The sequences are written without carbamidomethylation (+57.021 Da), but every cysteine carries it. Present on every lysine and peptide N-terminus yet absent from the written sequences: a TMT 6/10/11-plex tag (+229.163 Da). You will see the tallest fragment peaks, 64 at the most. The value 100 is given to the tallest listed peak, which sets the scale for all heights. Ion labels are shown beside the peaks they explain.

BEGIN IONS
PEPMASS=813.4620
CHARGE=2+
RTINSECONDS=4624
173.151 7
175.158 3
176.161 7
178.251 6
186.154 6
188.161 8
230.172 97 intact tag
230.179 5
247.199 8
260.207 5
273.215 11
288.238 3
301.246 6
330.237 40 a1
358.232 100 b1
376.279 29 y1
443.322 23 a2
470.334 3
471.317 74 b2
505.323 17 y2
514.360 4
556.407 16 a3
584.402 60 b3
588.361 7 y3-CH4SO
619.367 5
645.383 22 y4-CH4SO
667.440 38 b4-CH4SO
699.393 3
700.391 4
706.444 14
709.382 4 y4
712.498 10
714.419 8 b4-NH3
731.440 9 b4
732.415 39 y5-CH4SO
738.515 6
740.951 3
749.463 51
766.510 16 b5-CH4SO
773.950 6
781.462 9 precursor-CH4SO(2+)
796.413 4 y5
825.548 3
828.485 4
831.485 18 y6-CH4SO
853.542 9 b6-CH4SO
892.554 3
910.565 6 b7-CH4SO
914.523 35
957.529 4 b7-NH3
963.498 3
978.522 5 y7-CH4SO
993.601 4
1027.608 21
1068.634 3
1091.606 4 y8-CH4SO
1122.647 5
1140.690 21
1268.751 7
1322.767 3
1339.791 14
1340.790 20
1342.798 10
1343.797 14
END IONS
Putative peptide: QLLM[+15.9949]VSGM[+15.9949]EK
P(correct): 99%
Not ruled out: none close
Formula: C64[13C]8H126N14[15N]2O21S2
Theoretical neutral mass: 1624.8934 Da
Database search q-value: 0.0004
Protein: Aspartate--tRNA(Asp/Asn) ligase (aspS, B8FQR6)
Residues whose order the peaks leave open: G7-M8

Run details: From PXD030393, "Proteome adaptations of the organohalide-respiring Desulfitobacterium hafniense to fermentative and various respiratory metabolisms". The specimen is from Desulfitobacterium hafniense DCB-2. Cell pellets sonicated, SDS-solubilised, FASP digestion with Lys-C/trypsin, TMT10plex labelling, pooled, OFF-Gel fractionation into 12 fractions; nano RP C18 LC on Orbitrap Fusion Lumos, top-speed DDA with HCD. Protein cleavage by trypsin. Instrument = Orbitrap Fusion Lumos; fragmentation = HCD.